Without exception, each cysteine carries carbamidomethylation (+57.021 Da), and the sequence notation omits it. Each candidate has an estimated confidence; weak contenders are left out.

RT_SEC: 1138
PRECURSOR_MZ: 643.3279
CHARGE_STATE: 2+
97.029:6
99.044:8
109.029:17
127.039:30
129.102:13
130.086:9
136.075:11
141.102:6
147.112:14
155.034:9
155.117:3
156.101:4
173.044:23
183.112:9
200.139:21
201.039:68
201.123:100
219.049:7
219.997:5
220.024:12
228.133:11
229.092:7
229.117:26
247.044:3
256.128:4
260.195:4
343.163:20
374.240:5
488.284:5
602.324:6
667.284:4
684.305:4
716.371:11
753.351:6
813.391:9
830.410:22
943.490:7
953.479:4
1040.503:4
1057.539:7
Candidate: DINLNNNNNIK - very high
Modified residues: none | Theoretical neutral mass: 1284.6422 Da | Backbone bonds with an ion: 9 of 10 | Protein's organism: Plasmodium falciparum | Precursor neutral mass: 1284.641 Da | Order taken from the database: D1-I2
Peak labels:
  201.12 a2
  229.12 b2
  830.41 y7
  200.14 IN-CO internal
  343.16 b3
  147.11 y1
  129.10 y1-H2O
  716.37 y6
  228.13 IN internal
  130.09 y1-NH3
  813.39 y7-NH3
  229.09 NN internal
  1057.54 y9
  943.49 y8
  602.32 y5
  488.28 y4
  374.24 y3
  260.20 y2
  1040.50 y9-NH3

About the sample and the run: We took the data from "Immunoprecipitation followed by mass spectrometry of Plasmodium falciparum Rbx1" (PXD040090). Organism of origin: Plasmodium falciparum 3D7. Experimental condition: treatment: Myc-Trap immunoprecipitation; extract: anti-Myc immunoprecipitate eluate. Digestion of the proteins employed trypsin. Fragmentation: HCD; instrument: Q Exactive HF.